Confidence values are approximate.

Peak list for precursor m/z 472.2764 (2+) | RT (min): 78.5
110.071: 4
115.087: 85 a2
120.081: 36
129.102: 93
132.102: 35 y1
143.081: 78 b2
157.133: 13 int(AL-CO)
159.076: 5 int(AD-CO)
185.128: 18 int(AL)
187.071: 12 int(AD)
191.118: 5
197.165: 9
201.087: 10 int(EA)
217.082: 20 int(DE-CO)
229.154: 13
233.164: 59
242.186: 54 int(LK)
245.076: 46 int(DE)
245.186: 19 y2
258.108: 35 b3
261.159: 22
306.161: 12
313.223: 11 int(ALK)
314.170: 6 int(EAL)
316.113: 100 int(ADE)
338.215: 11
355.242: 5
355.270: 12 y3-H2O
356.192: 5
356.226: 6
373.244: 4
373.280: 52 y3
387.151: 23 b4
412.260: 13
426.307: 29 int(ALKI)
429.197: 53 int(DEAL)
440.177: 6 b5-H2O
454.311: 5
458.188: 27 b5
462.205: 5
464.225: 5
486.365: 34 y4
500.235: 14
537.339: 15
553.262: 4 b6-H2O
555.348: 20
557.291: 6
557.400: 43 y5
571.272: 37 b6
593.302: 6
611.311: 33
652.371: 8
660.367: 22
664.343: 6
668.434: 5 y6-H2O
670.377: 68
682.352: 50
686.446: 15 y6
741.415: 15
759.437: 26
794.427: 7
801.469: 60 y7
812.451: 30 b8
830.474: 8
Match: AADEALKIL
Match probability: 99%
Other possibilities: none
Mods: none; Calculated monoisotopic mass: 942.5386 Da; Precursor error: -0.4 ppm; Explained intensity: 61%; Backbone bonds with an ion: 7 of 8; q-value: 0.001; Organism: Homo sapiens; Measured neutral mass: 942.538 Da; Order not shown by the fragments: none

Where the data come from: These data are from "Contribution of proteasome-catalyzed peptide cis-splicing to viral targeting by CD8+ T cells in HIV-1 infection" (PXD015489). Species: Homo sapiens. Protease digestion: not performed. The mass spectrometer was Orbitrap Fusion Lumos.